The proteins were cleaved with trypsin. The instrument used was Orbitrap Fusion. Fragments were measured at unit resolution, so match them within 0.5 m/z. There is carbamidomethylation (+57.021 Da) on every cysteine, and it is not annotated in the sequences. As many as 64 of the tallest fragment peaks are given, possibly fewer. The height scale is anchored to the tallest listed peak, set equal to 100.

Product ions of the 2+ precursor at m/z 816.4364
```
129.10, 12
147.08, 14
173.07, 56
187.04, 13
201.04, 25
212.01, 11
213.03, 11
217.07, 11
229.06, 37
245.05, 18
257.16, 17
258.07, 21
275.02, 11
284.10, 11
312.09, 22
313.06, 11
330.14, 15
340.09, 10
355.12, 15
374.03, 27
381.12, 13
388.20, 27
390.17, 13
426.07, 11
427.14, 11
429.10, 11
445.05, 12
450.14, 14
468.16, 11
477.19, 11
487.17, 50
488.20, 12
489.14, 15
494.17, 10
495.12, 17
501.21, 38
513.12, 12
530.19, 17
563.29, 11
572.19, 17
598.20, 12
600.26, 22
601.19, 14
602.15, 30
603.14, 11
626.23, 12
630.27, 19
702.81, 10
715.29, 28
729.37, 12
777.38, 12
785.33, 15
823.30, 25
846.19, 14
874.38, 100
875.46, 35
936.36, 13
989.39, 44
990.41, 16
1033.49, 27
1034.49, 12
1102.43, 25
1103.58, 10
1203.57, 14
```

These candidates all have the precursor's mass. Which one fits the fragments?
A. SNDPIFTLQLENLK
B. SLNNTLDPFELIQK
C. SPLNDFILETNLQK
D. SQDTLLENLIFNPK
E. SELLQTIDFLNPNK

Option B. How many b and y ions match? 3 for A, 15 for B, 4 for C, 3 for D and 4 for E.

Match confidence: 99%
Fragment annotation: y1 at 147.08 | a2 at 173.07 | b2 at 201.04 | y2-NH3 at 258.07 | y2 at 275.02 | y3 at 388.20 | b4 at 429.10 | y8^2+ at 495.12 | y4 at 501.21 | b5-NH3 at 513.12 | b5 at 530.19 | y10^2+ at 602.15 | b6-NH3 at 626.23 | y5 at 630.27 | y6 at 777.38 | y7 at 874.38 | y7 iso1 at 875.46 | y8 at 989.39 | y8 iso1 at 990.41 | y9 at 1102.43 | y9 iso1 at 1103.58 | y10 at 1203.57